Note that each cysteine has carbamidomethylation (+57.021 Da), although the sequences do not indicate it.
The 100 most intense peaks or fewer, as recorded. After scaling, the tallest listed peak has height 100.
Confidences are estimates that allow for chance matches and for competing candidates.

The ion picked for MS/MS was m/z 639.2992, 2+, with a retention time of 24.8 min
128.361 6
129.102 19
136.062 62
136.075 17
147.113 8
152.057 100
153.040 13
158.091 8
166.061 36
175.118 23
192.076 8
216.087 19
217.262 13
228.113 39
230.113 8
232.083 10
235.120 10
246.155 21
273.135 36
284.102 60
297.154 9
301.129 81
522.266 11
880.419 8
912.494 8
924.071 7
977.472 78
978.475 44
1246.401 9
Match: YHPTQEFEAR
Chance of being right: 99%
Formula: C57H80N16O18; Calculated mass: 1276.5836 Da; Mass error: +0.2 ppm; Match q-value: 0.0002; Protein: Nucleoid occlusion factor SlmA (slmA, B4F0W5); Protein positions: 183-192; Taxon: Proteus mirabilis; Measured neutral mass: 1276.584 Da; Stretches of unproven order: Y1-H2, T4-E6, F7-E8
Ion assignments: 175.118 (y1), 246.155 (y2), 522.266 (y4), 880.419 (y7), 977.472 (y8), 301.129 (b2), 158.091 (y1-17), 273.135 (a2), 136.075 (imm(Y)), 978.475 (y8 isotope)

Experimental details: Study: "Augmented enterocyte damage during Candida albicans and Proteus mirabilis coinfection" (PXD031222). The study covers Candida albicans and Proteus mirabilis HI4320. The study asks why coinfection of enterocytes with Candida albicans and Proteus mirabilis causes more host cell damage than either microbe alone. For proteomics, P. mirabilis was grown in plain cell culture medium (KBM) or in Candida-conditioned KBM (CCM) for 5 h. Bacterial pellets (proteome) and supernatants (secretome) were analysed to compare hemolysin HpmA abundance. Sample details: strain: HI4320; medium: KBM cell culture medium; treatment: none (unconditioned medium); time: 5 h. Proteolysis was carried out with trypsin. The experiment used Q Exactive HF as its mass spectrometer.